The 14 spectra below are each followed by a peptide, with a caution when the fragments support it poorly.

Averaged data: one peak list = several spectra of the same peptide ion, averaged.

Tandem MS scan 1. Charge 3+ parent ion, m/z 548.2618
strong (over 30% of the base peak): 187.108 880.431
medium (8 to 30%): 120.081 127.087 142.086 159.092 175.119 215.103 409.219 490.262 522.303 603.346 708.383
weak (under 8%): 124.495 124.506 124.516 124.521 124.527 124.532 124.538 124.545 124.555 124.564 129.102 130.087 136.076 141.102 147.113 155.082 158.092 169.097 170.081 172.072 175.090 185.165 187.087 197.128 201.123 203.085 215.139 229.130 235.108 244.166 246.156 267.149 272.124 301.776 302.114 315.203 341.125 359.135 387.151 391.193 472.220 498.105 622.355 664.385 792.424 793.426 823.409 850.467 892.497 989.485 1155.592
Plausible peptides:
1. NGYNFEDSILVSER 90%
Share of listed intensity explained: 12%
Peak identities: 175.12 [y1] | 391.19 [y3] | 490.26 [y4] | 603.35 [y5] | 172.07 [b2] | 158.09 [y1-NH3] | 120.08 [imm F] | 136.08 [imm Y]

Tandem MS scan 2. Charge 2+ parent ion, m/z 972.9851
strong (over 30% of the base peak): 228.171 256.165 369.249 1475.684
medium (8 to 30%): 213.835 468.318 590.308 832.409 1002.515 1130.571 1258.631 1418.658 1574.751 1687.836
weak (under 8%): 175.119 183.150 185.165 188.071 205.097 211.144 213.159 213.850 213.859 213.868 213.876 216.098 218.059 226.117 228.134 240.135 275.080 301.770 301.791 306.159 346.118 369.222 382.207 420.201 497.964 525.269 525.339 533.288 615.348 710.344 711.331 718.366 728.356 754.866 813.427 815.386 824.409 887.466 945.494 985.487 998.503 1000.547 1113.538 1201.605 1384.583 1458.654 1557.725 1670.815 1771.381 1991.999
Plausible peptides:
1. (cm)-VVIVGC(cm)GAQGLNQGLNMR 99%
Share of listed intensity explained: 18%
Peak identities: 175.12 [y1] | 306.16 [y2] | 420.20 [y3] | 533.29 [y4] | 590.31 [y5] | 718.37 [y6] | 832.41 [y7] | 945.49 [y8] | 1002.52 [y9] | 1130.57 [y10] | 1201.61 [y11] | 1258.63 [y12] | 985.49 [y9-NH3]

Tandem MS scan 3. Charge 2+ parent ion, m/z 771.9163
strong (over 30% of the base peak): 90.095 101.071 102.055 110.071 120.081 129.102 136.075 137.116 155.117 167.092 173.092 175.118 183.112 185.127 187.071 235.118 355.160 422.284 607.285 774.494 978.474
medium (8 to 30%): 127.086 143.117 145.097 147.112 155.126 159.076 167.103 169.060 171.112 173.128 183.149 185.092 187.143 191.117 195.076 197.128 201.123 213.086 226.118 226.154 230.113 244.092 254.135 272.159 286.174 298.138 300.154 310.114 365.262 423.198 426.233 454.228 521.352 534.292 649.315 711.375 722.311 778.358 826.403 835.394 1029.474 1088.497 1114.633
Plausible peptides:
1. EGIEPDQPGVVGPIK(+8) 99%
Share of listed intensity explained: 22%
Peak identities: 155.13 [y1] | 365.26 [y3] | 422.28 [y4] | 521.35 [y5] | 774.49 [y8] | 1114.63 [y11] | 187.07 [b2] | 300.15 [b3] | 137.12 [y1-H2O] | 169.06 [b2-H2O] | 102.06 [a1] | 159.08 [a2] | 272.16 [a3] | 101.07 [imm Q]

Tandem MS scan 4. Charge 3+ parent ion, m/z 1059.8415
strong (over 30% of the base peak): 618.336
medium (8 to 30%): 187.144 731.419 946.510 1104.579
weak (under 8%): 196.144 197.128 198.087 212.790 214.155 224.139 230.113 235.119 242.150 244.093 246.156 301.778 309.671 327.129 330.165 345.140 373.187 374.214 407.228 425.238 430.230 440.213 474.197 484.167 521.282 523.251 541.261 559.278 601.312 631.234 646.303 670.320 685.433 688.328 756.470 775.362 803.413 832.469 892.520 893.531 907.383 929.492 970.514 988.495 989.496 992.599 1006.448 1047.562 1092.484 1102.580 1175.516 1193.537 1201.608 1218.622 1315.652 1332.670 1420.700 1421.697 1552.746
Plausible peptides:
1. TGVALT(ph)LDGATFSSETTLNNGTNTIPFQAR 25%
2. TGVALTLDGAT(ph)FSSETTLNNGTNTIPFQAR 15%
3. TGVALTLDGATFSSET(ph)TLNNGTNTIPFQAR 10%
4. TGVALTLDGATFS(ph)SETTLNNGTNTIPFQAR 10%
5. other 40%
Peak identities for the leading candidate: 246.16 [y2] | 374.21 [y3] | 521.28 [y4] | 618.34 [y5] | 309.67 [y5²⁺] | 731.42 [y6] | 832.47 [y7] | 946.51 [y8] | 1047.56 [y9] | 1104.58 [y10] | 1218.62 [y11] | 1332.67 [y12] | 601.31 [y5-NH3] | 929.49 [y8-NH3] | 230.11 [GAT internal] | 244.09 [DGA internal] | 345.14 [DGAT internal] | 373.19 [PFQ internal] | 430.23 [TTLN internal]

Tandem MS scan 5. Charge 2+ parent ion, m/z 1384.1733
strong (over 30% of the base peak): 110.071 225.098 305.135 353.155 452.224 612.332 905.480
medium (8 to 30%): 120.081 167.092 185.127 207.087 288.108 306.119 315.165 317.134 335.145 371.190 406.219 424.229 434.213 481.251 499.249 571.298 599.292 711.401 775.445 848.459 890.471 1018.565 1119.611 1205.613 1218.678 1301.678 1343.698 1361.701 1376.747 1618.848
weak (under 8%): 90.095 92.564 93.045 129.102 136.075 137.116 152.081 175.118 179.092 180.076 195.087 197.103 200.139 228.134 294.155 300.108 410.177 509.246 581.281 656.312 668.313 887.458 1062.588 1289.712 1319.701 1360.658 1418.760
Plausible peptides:
1. HSQVFSTAEDNQSAVTIH(cam)VLQGER(cam) 45%
2. HSQVFSTAEDNQSAVTIHVLQGE(cam)R(cam) 5%
3. other 50%
Peak identities for the leading candidate: 225.10 [b2] | 353.16 [b3] | 452.22 [b4] | 599.29 [b5] | 1319.70 [y11-NH3] | 207.09 [b2-H2O] | 335.15 [b3-H2O] | 434.21 [b4-H2O] | 581.28 [b5-H2O] | 668.31 [b6-H2O] | 197.10 [a2] | 424.23 [a4] | 571.30 [a5] | 315.17 [SQV internal] | 110.07 [imm H] | 120.08 [imm F]

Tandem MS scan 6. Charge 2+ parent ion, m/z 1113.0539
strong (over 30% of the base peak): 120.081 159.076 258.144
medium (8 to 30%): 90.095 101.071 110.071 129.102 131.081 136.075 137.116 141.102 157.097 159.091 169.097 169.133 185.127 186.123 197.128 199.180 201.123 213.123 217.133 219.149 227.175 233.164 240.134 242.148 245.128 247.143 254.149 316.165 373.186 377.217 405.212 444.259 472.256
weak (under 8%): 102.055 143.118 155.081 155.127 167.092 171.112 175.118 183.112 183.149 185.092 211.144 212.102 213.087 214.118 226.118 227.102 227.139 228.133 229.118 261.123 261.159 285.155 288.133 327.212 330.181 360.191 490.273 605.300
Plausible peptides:
1. SAVFIPFAGVTQTWDDYTAK(+8) 90%
Share of listed intensity explained: 47%
Peak identities: 155.13 [y1] | 327.21 [y3] | 490.27 [y4] | 605.30 [y5] | 159.08 [b2] | 258.14 [b3] | 405.21 [b4] | 137.12 [y1-H2O] | 472.26 [y4-H2O] | 240.13 [b3-H2O] | 131.08 [a2] | 377.22 [a4] | 228.13 [AGV internal] | 316.17 [PFA internal] | 373.19 [PFAG internal] | 101.07 [imm Q] | 120.08 [imm F] | 136.08 [imm Y] | 159.09 [imm W]

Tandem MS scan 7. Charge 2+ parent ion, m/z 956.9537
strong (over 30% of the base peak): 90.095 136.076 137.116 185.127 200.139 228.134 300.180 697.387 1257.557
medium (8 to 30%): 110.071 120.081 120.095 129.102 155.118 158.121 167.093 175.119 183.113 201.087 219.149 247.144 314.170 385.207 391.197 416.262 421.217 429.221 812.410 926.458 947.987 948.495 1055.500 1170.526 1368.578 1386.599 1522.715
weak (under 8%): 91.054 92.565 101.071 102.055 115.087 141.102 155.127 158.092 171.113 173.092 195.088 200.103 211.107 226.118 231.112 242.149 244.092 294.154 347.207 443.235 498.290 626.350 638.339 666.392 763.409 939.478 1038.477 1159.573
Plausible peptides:
1. NLYK(+8)ESDENDAQIAER(+10) 99%
Share of listed intensity explained: 56%
Peak identities: 185.13 [y1] | 314.17 [y2] | 385.21 [y3] | 498.29 [y4] | 626.35 [y5] | 697.39 [y6] | 812.41 [y7] | 926.46 [y8] | 1055.50 [y9] | 1170.53 [y10] | 1257.56 [y11] | 1386.60 [y12] | 1522.72 [y13] | 228.13 [b2] | 391.20 [b3] | 1038.48 [y9-NH3] | 1368.58 [y12-H2O] | 211.11 [b2-NH3] | 638.34 [b5-H2O] | 200.14 [a2] | 173.09 [AE-CO internal] | 200.10 [AQ internal] | 201.09 [AE internal] | 242.15 [QI internal] | 244.09 [EN internal] | 300.18 [YK(+8) internal] | 429.22 [YK(+8)E internal] | 101.07 [imm Q] | 102.06 [imm E] | 136.08 [imm Y]

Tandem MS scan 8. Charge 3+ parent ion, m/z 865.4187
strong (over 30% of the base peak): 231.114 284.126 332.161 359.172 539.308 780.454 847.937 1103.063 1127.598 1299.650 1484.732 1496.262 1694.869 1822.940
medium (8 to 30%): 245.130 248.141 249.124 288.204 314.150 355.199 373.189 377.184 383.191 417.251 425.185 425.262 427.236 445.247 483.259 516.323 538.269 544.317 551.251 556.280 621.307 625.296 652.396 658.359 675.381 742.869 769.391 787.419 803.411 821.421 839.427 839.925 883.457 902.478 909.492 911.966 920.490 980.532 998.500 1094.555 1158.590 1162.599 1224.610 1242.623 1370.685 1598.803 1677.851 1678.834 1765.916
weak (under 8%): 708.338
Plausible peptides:
1. M(ox)NQPDAVGAPINAGDFAEQINHIR 99%
Share of listed intensity explained: 58%
Peak identities: 288.20 [y2] | 425.26 [y3] | 539.31 [y4] | 652.40 [y5] | 780.45 [y6] | 909.49 [y7] | 980.53 [y8] | 1127.60 [y9] | 1242.62 [y10] | 1299.65 [y11] | 1370.69 [y12] | 1484.73 [y13] | 742.87 [y13²⁺] | 1694.87 [y15] | 847.94 [y15²⁺] | 1765.92 [y16] | 883.46 [y16²⁺] | 1822.94 [y17] | 911.97 [y17²⁺] | 1103.06 [y21²⁺] | 1677.85 [y15-NH3] | 839.43 [y15-NH3²⁺] | 1094.56 [y21-NH3²⁺] | 1158.59 [y22-NH3²⁺] | 708.34 [b7-CH4SO] | 284.13 [PDA internal] | 383.19 [PDAV internal] | 839.93 [y15-NH3²⁺+i] | 1678.83 [y15-NH3+i]

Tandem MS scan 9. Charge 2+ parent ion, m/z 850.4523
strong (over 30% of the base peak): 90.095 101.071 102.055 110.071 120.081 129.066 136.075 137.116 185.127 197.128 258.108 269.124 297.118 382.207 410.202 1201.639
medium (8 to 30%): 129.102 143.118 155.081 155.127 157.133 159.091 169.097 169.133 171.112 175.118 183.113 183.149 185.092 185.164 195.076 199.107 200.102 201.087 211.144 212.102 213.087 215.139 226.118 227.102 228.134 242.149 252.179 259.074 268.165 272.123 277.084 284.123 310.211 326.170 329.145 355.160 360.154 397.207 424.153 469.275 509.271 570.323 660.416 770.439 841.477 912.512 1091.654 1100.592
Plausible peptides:
1. QGGALVTSTAATVTGINR(-nh3) 60%
2. other 40%
Peak identities: 297.12 [b4-NH3] | 410.20 [b5-NH3] | 509.27 [b6-NH3] | 101.07 [a1] | 841.48 [p-H2O²⁺]

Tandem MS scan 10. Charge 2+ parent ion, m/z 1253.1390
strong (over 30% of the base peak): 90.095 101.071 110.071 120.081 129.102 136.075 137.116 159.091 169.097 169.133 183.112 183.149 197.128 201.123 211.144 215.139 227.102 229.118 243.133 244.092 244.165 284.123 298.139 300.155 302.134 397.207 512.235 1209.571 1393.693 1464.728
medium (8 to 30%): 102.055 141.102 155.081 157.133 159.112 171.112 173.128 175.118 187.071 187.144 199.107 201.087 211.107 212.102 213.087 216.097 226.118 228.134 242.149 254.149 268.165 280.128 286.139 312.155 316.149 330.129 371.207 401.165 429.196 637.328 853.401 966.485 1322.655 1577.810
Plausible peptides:
1. EVSVDVDALLAAINEISESEVHR(+10) 90%
Share of listed intensity explained: 38%
Peak identities: 637.33 [y5] | 853.40 [y7] | 966.49 [y8] | 1209.57 [y10] | 1322.66 [y11] | 1393.69 [y12] | 1464.73 [y13] | 1577.81 [y14] | 229.12 [b2] | 316.15 [b3] | 211.11 [b2-H2O] | 298.14 [b3-H2O] | 397.21 [b4-H2O] | 512.24 [b5-H2O] | 102.06 [a1] | 201.12 [a2] | 284.12 [SVD-H2O internal] | 286.14 [VDA internal] | 300.16 [DAL internal] | 302.13 [SVD internal] | 330.13 [DVD internal] | 401.17 [DVDA internal] | 429.20 [VDVD internal] | 110.07 [imm H]

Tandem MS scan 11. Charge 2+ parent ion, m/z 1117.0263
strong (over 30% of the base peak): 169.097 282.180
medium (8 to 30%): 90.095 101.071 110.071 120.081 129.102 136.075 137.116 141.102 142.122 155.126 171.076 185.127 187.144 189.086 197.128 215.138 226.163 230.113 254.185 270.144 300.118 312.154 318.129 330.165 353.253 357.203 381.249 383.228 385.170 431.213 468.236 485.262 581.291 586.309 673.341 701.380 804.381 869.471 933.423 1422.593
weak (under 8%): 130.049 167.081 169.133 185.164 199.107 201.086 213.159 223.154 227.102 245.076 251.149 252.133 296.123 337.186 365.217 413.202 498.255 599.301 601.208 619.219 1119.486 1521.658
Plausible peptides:
1. LTDTPAIVSTDADEMSTQMAK(+8) 99%
Share of listed intensity explained: 51%
Peak identities: 155.13 [y1] | 226.16 [y2] | 357.20 [y3] | 485.26 [y4] | 586.31 [y5] | 673.34 [y6] | 804.38 [y7] | 933.42 [y8] | 1119.49 [y10] | 1422.59 [y13] | 1521.66 [y14] | 215.14 [b2] | 330.17 [b3] | 431.21 [b4] | 599.30 [b6] | 137.12 [y1-H2O] | 468.24 [y4-NH3] | 197.13 [b2-H2O] | 312.15 [b3-H2O] | 413.20 [b4-H2O] | 581.29 [b6-H2O] | 187.14 [a2] | 252.13 [TPA-H2O internal] | 270.14 [TPA internal] | 282.18 [PAI internal] | 300.12 [TDT-H2O internal] | 318.13 [TDT internal] | 381.25 [PAIV internal] | 383.23 [TPAI internal] | 385.17 [DTPA internal] | 101.07 [imm Q]

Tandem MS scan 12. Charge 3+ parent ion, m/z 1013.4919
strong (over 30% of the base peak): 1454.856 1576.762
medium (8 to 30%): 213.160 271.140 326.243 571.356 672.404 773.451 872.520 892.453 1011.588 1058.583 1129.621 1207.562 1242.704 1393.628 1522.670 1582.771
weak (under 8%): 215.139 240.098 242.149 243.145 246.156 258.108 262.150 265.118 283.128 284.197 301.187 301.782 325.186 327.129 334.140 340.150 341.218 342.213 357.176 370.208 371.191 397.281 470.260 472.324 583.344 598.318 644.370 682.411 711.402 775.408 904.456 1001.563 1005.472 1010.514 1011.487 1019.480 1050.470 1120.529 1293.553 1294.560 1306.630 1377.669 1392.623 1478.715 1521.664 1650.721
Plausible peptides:
1. ALEEGIRT(ph)GDLARGAAAVSTDEMGDIIAR 90%
Share of listed intensity explained: 30%
Peak identities: 246.16 [y2] | 472.32 [y4] | 644.37 [y6] | 775.41 [y7] | 904.46 [y8] | 1019.48 [y9] | 1120.53 [y10] | 1207.56 [y11] | 1377.67 [y13] | 1576.76 [y16] | 342.21 [y3-NH3] | 242.15 [AAV internal] | 271.14 [GAAA internal] | 357.18 [GDLA internal]

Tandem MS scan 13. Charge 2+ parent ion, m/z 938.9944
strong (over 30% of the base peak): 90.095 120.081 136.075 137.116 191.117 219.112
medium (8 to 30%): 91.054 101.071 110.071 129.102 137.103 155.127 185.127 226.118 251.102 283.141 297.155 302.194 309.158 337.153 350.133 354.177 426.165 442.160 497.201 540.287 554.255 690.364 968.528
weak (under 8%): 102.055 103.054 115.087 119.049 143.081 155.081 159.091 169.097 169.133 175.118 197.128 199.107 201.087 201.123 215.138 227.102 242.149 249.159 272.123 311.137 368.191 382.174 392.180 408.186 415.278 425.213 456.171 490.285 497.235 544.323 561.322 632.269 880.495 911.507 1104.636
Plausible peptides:
1. AFYDYLK(+8)GPQAAEIFK(+8) 99%
Share of listed intensity explained: 65%
Peak identities: 155.13 [y1] | 302.19 [y2] | 415.28 [y3] | 544.32 [y4] | 911.51 [y8] | 968.53 [y9] | 1104.64 [y10] | 219.11 [b2] | 382.17 [b3] | 497.20 [b4] | 137.12 [y1-H2O] | 191.12 [a2] | 354.18 [a3] | 115.09 [AA-CO internal] | 143.08 [AA internal] | 155.08 [GP internal] | 201.09 [AE internal] | 226.12 [PQ internal] | 272.12 [AAE internal] | 283.14 [GPQ internal] | 297.16 [PQA internal] | 311.14 [FY internal] | 368.19 [PQAA internal] | 392.18 [DYL internal] | 426.17 [FYD internal] | 442.16 [YDY internal] | 497.24 [PQAAE internal] | 101.07 [imm Q] | 102.06 [imm E] | 120.08 [imm F] | 136.08 [imm Y]

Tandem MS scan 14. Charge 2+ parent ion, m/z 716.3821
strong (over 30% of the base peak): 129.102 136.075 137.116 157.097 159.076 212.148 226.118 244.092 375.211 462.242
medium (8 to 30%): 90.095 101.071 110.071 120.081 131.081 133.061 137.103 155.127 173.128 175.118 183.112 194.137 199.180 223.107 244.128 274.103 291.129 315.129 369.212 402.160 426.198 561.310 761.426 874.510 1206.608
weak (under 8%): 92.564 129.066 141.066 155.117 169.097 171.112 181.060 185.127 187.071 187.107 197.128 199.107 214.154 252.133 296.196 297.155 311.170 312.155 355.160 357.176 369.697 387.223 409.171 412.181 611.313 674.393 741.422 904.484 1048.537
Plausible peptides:
1. GVSADQISIVSYGK(+8) 99%
Share of listed intensity explained: 69%
Peak identities: 155.13 [y1] | 212.15 [y2] | 375.21 [y3] | 462.24 [y4] | 561.31 [y5] | 674.39 [y6] | 761.43 [y7] | 874.51 [y8] | 157.10 [b2] | 244.13 [b3] | 137.12 [y1-H2O] | 194.14 [y2-H2O] | 226.12 [b3-H2O] | 297.16 [b4-H2O] | 412.18 [b5-H2O] | 129.10 [a2] | 131.08 [SA-CO internal] | 141.07 [SA-H2O internal] | 159.08 [SA internal] | 169.10 [VS-H2O internal] | 187.07 [AD internal] | 187.11 [VS internal] | 244.09 [DQ internal] | 274.10 [SAD internal] | 315.13 [ADQ internal] | 357.18 [DQI internal] | 387.22 [SIVS internal] | 402.16 [SADQ internal] | 101.07 [imm Q] | 136.08 [imm Y]

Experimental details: Species: Escherichia coli. Acquired with HCD fragmentation.